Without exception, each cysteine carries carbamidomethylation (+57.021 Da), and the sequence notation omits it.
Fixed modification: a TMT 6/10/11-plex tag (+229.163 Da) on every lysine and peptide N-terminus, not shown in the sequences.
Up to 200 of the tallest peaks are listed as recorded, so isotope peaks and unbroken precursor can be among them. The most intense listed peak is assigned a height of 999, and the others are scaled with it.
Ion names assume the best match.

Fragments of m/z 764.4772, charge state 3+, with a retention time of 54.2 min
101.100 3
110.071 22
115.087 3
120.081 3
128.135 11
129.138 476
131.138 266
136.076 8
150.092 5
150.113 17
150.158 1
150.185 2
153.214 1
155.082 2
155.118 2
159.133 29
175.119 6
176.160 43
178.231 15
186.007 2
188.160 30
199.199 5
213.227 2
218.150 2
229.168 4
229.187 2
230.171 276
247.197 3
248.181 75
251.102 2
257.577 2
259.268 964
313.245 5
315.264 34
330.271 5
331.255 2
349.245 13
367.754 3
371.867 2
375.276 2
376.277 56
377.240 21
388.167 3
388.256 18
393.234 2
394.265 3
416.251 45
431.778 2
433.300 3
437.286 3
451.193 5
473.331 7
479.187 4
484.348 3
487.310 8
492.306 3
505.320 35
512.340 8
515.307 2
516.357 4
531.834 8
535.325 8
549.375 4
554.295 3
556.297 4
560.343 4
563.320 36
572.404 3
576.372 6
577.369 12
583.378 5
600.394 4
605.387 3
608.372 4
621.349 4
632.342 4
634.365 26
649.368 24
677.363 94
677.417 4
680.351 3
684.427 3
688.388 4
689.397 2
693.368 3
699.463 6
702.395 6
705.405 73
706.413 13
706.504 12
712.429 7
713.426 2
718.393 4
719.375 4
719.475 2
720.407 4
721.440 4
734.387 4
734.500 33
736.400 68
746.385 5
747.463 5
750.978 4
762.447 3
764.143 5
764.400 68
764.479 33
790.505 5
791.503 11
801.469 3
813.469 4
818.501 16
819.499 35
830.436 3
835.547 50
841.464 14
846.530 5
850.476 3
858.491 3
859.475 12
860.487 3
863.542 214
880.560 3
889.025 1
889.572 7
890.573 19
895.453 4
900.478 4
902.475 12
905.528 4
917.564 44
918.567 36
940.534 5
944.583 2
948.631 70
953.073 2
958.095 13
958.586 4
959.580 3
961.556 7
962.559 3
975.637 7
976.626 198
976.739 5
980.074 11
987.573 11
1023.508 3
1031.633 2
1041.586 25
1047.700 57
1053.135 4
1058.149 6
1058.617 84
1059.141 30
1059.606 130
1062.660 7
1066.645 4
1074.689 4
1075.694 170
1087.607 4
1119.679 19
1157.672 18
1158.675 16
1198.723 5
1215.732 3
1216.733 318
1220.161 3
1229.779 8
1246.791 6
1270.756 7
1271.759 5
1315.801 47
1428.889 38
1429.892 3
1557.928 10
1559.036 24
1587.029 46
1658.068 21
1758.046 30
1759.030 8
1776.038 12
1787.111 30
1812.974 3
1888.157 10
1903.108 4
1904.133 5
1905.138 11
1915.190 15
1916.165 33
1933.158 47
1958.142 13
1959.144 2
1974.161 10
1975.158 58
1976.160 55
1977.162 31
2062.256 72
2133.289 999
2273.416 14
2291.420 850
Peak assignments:
2291.420 precursor
129.138 reporter ion
1216.733 y7
230.171 intact tag
131.138 reporter ion
863.542 b3
976.626 b4
1075.694 b5
705.405 y4
948.631 a4
1047.700 a5
376.277 y1
835.547 a3
1315.801 y8
1587.029 b8
1428.889 y9
505.320 y2
1916.165 b11
734.500 b2
764.479 precursor^3
1787.111 b10
634.365 y3
1559.036 a8
377.240 b1
1658.068 b9
1119.679 y6
1915.190 y11
841.464 int. PGKAEE
349.245 a1
706.413 y4 isotope
958.095 y11^2
706.504 a2
128.135 reporter ion
1888.157 a11
1557.928 y10
487.310 y2-H2O
1229.779 b7
512.340 int. PGK
531.834 y5^2
1062.660 y5
699.463 int. KEIV
583.378 int. PGKA
1198.723 y7-H2O
560.343 y6^2
600.394 int. KEI
1429.892 y9 isotope
367.754 b2^2
120.081 imm(F)
Candidate peptides:
1) FKEIVPGKAEEK (almost certain, 99%)
Modified residues: only the fixed ones
Calculated mass: 2290.4072 Da
Precursor error: +1.1 ppm
Order not shown by the fragments: none

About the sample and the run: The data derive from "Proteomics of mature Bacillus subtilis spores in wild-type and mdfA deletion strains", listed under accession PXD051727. The sample under study is from Bacillus subtilis PY79. Recorded for this sample: strain: PY79; material: mature spores; extract: high pH reversed-phase peptide fraction; fraction: 6. The proteins underwent trypsin digestion. The spectra were recorded on Orbitrap Fusion.